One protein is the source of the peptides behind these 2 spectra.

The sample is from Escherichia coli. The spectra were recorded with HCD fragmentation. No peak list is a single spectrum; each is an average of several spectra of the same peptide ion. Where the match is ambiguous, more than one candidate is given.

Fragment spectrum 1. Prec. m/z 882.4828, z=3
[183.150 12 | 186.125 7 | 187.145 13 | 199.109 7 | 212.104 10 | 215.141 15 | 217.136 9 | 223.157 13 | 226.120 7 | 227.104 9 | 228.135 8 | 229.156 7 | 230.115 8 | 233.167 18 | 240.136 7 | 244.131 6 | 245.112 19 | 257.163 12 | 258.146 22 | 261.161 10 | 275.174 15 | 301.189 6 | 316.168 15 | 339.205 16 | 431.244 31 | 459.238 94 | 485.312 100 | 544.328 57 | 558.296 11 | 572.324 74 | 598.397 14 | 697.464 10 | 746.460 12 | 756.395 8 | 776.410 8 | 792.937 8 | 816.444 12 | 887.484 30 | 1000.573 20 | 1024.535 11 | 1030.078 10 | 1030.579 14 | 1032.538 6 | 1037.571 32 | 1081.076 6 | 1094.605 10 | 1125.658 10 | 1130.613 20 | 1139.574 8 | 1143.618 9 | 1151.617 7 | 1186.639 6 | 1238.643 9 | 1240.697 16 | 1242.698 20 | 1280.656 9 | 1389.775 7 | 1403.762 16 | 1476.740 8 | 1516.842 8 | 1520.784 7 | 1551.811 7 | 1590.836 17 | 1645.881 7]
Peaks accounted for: 275.174 y2 +QK, 485.312 y4 +PL, 598.397 y5 +I, 697.464 y6 +V, 1125.658 y10, 1240.697 y11 +D, 1403.762 y12 +Y, 1516.842 y13 +L, 1645.881 y14 +E, 1037.571 y18^2+, 459.238 b4, 572.324 b5 +I, 816.444 b7 +PF, 887.484 b8 +A, 1000.573 b9 +I, 1242.698 b11 +EL, 1520.784 b13 +YD, 1024.535 b18^2+, 1081.076 b19^2+ +I, 257.163 y2-H2O, 258.146 y2-NH3, 431.244 a4, 544.328 a5, 186.125 internal GK, 316.168 internal PFA, 339.205 internal PLQ, 558.296 internal PFAIE
Peptide candidates:
* Q[Gln->pyro-Glu]PLHIPFAIELYDNEGKVIPLQK (0.99)

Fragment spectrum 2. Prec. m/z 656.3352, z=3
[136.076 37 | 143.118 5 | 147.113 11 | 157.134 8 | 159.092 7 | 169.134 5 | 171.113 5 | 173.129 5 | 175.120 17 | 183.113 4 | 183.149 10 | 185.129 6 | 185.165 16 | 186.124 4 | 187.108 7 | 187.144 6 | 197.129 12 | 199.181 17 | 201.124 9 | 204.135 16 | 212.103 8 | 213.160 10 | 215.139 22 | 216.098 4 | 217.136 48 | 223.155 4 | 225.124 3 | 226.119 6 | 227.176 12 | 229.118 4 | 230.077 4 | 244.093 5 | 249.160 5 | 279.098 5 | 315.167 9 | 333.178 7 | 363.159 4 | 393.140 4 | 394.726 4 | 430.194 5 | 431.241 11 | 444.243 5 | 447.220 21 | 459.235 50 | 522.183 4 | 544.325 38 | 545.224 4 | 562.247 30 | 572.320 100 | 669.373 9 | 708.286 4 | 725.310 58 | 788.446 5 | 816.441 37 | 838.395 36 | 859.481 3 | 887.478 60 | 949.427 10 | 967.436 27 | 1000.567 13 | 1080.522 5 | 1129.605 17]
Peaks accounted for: 147.113 y1 +K, 204.135 y2 +G, 333.178 y3 +E, 447.220 y4 +N, 562.247 y5 +D, 725.310 y6 +Y, 363.159 y6^2+, 838.395 y7 +L, 967.436 y8 +E, 1080.522 y9 +I, 459.235 b4, 572.320 b5 +I, 669.373 b6 +P, 816.441 b7 +F, 887.478 b8 +A, 444.243 b8^2+, 1000.567 b9 +I, 1129.605 b10 +E, 186.124 y2-H2O, 187.108 y2-NH3, 315.167 y3-H2O, 430.194 y4-NH3, 545.224 y5-NH3, 708.286 y6-NH3, 949.427 y8-H2O, 431.241 a4, 544.325 a5, 788.446 a7, 859.481 a8, 157.134 internal AI-CO, 185.129 internal AI, 216.098 internal NE-CO, 230.077 internal DN, 244.093 internal NE, 279.098 internal YD, 393.140 internal YDN, 522.183 internal YDNE, 136.076 imm(Y)
Peptide candidates:
* Q[Gln->pyro-Glu]PLHIPFAIELYDNEGK (0.99)

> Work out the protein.
Aminopeptidase N (pepN, P04825).

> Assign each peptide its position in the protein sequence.
QPLHIPFAIELYDNEGK (479-495), QPLHIPFAIELYDNEGKVIPLQK (479-501).

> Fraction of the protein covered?
23 of 870 residues covered (3%).